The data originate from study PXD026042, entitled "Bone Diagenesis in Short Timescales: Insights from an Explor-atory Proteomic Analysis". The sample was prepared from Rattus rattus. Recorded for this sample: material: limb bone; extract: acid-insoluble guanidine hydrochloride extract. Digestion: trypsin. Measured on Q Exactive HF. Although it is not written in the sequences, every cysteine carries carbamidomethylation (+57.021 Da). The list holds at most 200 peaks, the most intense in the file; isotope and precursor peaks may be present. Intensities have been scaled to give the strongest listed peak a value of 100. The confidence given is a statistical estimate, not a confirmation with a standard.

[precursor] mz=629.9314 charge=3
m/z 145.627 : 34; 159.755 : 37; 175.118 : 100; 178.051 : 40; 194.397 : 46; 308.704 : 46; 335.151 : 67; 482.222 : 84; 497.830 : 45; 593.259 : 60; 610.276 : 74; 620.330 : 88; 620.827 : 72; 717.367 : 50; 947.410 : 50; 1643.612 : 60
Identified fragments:
- 175.118: y1
- 482.222: y3
- 610.276: y4
- 335.151: y2
- 593.259: y4-NH3
- 717.367: b6
Possible peptides:
1) KLCSLDNGDCDQFCR (probable, 90%)
Modifications: only the fixed ones; Chemical formula: C74H118N24O28S3; Theoretical neutral mass: 1886.7710 Da; Bonds covered: 5 of 14; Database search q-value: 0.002; From protein: Coagulation factor X (F10, Q63207); Location: 127-141; Neutral mass: 1886.772 Da; Stretches of unproven order: K1-D6, N7-D11